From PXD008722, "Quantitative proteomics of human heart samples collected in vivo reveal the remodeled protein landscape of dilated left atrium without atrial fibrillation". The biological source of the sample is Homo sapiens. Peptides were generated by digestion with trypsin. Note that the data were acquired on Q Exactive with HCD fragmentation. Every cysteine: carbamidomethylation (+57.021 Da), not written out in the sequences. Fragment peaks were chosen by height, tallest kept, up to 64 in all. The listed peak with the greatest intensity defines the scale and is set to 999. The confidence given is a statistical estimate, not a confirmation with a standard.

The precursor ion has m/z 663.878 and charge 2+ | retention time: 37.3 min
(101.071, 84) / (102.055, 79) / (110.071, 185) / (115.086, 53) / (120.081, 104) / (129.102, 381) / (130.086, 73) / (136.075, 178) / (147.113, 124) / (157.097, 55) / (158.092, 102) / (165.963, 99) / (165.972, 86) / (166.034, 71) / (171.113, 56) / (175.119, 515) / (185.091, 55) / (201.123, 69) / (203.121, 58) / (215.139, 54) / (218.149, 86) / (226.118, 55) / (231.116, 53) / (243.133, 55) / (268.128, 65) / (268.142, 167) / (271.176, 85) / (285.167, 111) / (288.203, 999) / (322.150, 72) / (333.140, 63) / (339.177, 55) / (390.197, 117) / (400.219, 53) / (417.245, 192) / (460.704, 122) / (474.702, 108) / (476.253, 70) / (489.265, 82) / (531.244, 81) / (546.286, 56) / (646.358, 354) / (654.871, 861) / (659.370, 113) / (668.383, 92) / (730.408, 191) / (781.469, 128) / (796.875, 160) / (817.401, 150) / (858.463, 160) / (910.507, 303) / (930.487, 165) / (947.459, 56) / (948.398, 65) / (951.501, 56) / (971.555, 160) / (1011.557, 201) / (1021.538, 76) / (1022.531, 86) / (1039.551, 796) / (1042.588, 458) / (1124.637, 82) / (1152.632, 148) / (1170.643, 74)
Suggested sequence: QRALQALEELR
Reliability: 99%
Molecular formula: C56H99N19O18
Explained intensity: 64%
Bonds covered: 9 of 10
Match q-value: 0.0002
Protein: Plectin (PLEC, Q15149)
Residues: 1669-1679
Organism: Homo sapiens
Precursor neutral mass: 1325.741 Da
Fragment matches:
(101.071, 84) a1 / (102.055, 79) immonium E / (110.071, 185) ? / (115.086, 53) ? / (120.081, 104) ? / (129.102, 381) ? / (130.086, 73) ? / (136.075, 178) ? / (147.113, 124) ? / (157.097, 55) ? / (158.092, 102) y1-NH3 / (165.963, 99) ? / (165.972, 86) ? / (166.034, 71) ? / (171.113, 56) ? / (175.119, 515) y1 / (185.091, 55) ? / (201.123, 69) ? / (203.121, 58) ? / (215.139, 54) int. LE-CO / (218.149, 86) ? / (226.118, 55) ? / (231.116, 53) ? / (243.133, 55) int. LE / (268.128, 65) ? / (268.142, 167) b2-NH3 / (271.176, 85) y2-NH3 / (285.167, 111) b2 / (288.203, 999) y2 / (322.150, 72) ? / (333.140, 63) ? / (339.177, 55) b3-NH3 / (390.197, 117) ? / (400.219, 53) y3-NH3 / (417.245, 192) y3 / (460.704, 122) ? / (474.702, 108) ? / (476.253, 70) ? / (489.265, 82) ? / (531.244, 81) ? / (546.286, 56) y4 / (646.358, 354) ? / (654.871, 861) parent-H2O++ / (659.370, 113) y5 / (668.383, 92) b6 / (730.408, 191) y6 / (781.469, 128) b7 / (796.875, 160) ? / (817.401, 150) ? / (858.463, 160) y7 / (910.507, 303) b8 / (930.487, 165) ? / (947.459, 56) ? / (948.398, 65) ? / (951.501, 56) ? / (971.555, 160) y8 / (1011.557, 201) a9 / (1021.538, 76) b9-H2O / (1022.531, 86) b9-NH3 / (1039.551, 796) b9 / (1042.588, 458) y9 / (1124.637, 82) a10 / (1152.632, 148) b10 / (1170.643, 74) ?